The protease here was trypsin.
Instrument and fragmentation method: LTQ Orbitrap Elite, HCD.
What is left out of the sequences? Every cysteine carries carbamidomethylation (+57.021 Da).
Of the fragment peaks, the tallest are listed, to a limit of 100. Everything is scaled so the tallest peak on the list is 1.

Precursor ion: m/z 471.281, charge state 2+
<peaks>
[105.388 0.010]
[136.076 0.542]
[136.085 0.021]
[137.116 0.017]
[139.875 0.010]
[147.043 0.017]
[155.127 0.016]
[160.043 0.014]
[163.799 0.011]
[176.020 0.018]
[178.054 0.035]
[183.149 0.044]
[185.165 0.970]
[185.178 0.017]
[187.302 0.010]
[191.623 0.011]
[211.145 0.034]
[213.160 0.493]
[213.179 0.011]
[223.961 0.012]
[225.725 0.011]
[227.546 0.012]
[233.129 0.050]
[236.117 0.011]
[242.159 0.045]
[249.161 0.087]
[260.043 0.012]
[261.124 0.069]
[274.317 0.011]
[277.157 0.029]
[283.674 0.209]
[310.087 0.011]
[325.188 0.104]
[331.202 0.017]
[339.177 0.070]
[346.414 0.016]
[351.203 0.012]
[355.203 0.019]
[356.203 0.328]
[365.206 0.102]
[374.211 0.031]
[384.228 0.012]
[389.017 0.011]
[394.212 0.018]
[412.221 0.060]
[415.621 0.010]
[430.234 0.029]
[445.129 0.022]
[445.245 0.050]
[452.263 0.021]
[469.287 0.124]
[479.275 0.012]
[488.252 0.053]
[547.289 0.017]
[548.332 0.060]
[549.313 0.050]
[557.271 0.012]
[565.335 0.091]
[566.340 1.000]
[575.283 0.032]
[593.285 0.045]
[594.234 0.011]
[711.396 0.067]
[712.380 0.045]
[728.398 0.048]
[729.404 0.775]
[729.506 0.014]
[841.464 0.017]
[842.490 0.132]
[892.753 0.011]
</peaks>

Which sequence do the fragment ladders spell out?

With m/z 471.281 and charge 2+, the precursor has a neutral mass of 940.547 Da.

y series, C-terminal residue first, counted from water plus a proton (19.018):
y1 155.127: +136.109 = K(+8.01)
y2 242.159: +87.032 = S
y3 356.203: +114.044 = N
y4 469.287: +113.084 = L/I
y5 566.340: +97.053 = P
y6 729.404: +163.064 = Y
y7 842.490: +113.086 = L/I
MH+ minus the last y ion: 99.06 = V

Matched peptide: VLYPINSK(+8.01). Calculated mass: 940.547 Da. The mass differences alone cannot distinguish L from I.

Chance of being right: 0.99
Assigned peaks:
| m/z | ion |
|---|---|
| 155.127 | y1 |
| 242.159 | y2 |
| 356.203 | y3 |
| 469.287 | y4 |
| 566.340 | y5 |
| 283.674 | y5^2 |
| 729.404 | y6 |
| 365.206 | y6^2 |
| 842.490 | y7 |
| 213.160 | b2 |
| 137.116 | y1-18 |
| 339.177 | y3-17 |
| 452.263 | y4-17 |
| 548.332 | y5-18 |
| 549.313 | y5-17 |
| 711.396 | y6-18 |
| 712.380 | y6-17 |
| 185.165 | a2 |
| 183.149 | internal-PI-28 |
| 211.145 | internal-PI |
| 233.129 | internal-YP-28 |
| 249.161 | internal-LY-28 |
| 261.124 | internal-YP |
| 277.157 | internal-LY |
| 325.188 | internal-PIN |
| 374.211 | internal-LYP |
| 412.221 | internal-PINS |
| 488.252 | internal-YPIN |
| 136.076 | Y immonium |